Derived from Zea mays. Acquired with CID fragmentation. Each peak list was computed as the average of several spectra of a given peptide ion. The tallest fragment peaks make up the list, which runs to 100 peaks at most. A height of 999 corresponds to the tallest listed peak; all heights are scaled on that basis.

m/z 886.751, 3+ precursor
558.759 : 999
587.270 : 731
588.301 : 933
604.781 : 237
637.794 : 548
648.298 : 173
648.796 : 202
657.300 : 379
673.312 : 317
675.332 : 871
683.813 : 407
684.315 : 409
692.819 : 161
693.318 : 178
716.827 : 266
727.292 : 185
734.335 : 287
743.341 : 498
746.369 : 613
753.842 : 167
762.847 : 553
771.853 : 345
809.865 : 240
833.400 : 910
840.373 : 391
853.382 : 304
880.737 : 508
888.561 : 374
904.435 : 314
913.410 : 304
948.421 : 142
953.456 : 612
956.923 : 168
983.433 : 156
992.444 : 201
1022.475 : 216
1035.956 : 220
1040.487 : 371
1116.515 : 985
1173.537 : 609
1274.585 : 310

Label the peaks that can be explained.
y12²⁺ = 558.759, y13²⁺ = 587.270, y6 = 588.301, b11-H2O²⁺ = 604.781, y14²⁺ = 637.794, b12-H2O²⁺ = 648.298, b12-H2O²⁺ iso1 = 648.796, b12²⁺ = 657.300, y15²⁺ = 673.312, y7 = 675.332, b13-H2O²⁺ = 683.813, b13-H2O²⁺ iso1 = 684.315, b13²⁺ = 692.819, b13²⁺ iso1 = 693.318, y16²⁺ = 716.827, b7 = 727.292, b14-H2O²⁺ = 734.335, b14²⁺ = 743.341, y8 = 746.369, b15-H2O²⁺ = 762.847, b15²⁺ = 771.853, y17²⁺ = 809.865, y9 = 833.400, b8 = 840.373, y18²⁺ = 853.382, prec-H2O³⁺ = 880.737, y10 = 904.435, b18²⁺ = 913.410, b9 = 953.456, b19²⁺ = 956.923, b20-H2O²⁺ = 983.433, b20²⁺ = 992.444, b10-H2O = 1022.475, b21²⁺ = 1035.956, b10 = 1040.487, y12 = 1116.515, y13 = 1173.537, y14 = 1274.585

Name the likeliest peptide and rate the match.
SHTNTADLLSWSATGPDASASPAASSR
Estimated confidence: 99%
Alternative assignments: none close

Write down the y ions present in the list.
y6, y7, y8, y9, y10, y12, y13, y14, y15, y16, y17 and y18.

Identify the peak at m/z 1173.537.
m/z 1173.537 is identified as y13, representing the last 13 residues (GPDASASPAASSR), charge 1+.

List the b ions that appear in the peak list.
b7, b8, b9, b10, b12, b13, b14, b15, b18, b19, b20 and b21.

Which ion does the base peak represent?
The annotation at m/z 558.759 is y12²⁺, which stands for the last 12 residues (PDASASPAASSR), charge 2+.